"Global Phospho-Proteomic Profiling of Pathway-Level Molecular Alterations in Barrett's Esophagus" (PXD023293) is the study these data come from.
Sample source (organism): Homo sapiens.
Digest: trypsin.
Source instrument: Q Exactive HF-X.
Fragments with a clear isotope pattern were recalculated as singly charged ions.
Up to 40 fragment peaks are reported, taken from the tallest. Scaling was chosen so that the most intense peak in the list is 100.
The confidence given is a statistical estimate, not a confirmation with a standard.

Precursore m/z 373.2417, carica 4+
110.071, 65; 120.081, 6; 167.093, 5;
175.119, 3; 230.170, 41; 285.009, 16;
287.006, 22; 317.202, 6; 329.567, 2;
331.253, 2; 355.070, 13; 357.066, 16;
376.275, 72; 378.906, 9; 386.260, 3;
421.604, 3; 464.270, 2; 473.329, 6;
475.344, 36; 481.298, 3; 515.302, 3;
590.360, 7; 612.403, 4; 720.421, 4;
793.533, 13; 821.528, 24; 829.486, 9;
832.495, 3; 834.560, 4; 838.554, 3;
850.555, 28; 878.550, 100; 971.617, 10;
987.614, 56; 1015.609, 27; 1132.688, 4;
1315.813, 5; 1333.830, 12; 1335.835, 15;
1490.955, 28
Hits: {"[TMT6plex]-SFK[TMT6plex]GHVK[TMT6plex]": "99%"}
Mods: a TMT 6/10/11-plex tag on the N-terminus, a TMT 6/10/11-plex tag on K3 and a TMT 6/10/11-plex tag on K7
Theoretical neutral mass: 1488.9385 Da
Mass error: -0.6 ppm
Bonds covered: 6 of 6
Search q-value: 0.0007
Taxon: Homo sapiens
Neutral mass: 1488.938 Da
Residues whose order the peaks leave open: none
Peak annotations:
110.071  imm(H)
120.081  imm(F)
230.170  tag ion
317.202  b1
376.275  y1
464.270  b2
475.344  y2
612.403  y3
793.533  a3
821.528  b3
850.555  a4
878.550  b4
987.614  a5
1015.609  b5